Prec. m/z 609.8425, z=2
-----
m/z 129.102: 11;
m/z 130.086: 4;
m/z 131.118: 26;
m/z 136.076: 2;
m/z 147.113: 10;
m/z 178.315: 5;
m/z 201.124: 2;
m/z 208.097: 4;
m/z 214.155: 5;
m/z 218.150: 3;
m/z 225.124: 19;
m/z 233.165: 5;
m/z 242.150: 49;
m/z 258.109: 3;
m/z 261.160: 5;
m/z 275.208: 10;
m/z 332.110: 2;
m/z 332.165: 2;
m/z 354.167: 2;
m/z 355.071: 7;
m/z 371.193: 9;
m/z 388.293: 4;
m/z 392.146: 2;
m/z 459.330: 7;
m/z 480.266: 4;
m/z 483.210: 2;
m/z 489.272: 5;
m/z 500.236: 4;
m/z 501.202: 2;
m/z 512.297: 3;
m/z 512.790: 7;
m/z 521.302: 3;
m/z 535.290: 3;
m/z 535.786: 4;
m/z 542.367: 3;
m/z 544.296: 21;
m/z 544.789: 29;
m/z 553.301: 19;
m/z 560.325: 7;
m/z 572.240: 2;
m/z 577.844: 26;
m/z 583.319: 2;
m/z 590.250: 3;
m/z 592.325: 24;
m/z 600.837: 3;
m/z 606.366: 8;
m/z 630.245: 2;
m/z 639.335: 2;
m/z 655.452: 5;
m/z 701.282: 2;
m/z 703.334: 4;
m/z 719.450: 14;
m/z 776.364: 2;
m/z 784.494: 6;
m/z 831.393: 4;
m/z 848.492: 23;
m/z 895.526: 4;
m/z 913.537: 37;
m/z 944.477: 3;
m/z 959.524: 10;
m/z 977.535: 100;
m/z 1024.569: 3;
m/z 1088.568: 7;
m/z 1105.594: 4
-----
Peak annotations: 129.102 -> y1-H2O | 130.086 -> y1-NH3 | 147.113 -> y1 | 214.155 -> a2 | 225.124 -> b2-NH3 | 242.150 -> b2 | 258.109 -> internal QE | 275.208 -> y2 | 332.165 -> internal LM(ox)A | 354.167 -> b3-NH3 | 371.193 -> b3 | 388.293 -> y3 | 459.330 -> y4 | 480.266 -> y8-H2O 2+ | 483.210 -> b4-NH3 | 489.272 -> y8 2+ | 500.236 -> b4 | 521.302 -> y9-CH4SO 2+ | 542.367 -> y5-CH4SO | 544.296 -> y9-H2O 2+ | 544.789 -> y9-NH3 2+ | 553.301 -> y9 2+ | 577.844 -> p-CH4SO 2+ | 600.837 -> p-H2O 2+ | 606.366 -> y5 | 655.452 -> y6-CH4SO | 719.450 -> y6 | 784.494 -> y7-CH4SO | 831.393 -> b7 | 848.492 -> y7 | 913.537 -> y8-CH4SO | 944.477 -> b8 | 959.524 -> y8-H2O | 977.535 -> y8 | 1088.568 -> y9-NH3 | 1105.594 -> y9
Possible sequences:
1. LQEELM(ox)ALKK	0.99
Mods: oxidation on M6
Molecular formula: C53H95N13O17S
Protein: Keratin, type I cytoskeletal 9 (KRT9, P35527)
Order not shown by the fragments: none

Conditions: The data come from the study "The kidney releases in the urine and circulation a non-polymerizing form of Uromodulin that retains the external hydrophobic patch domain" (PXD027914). Sample organism: Homo sapiens. Sample details: method: Orbitrap Fusion Lumos, trypsin digest, EThcD. Protease: trypsin. These are HCD spectra.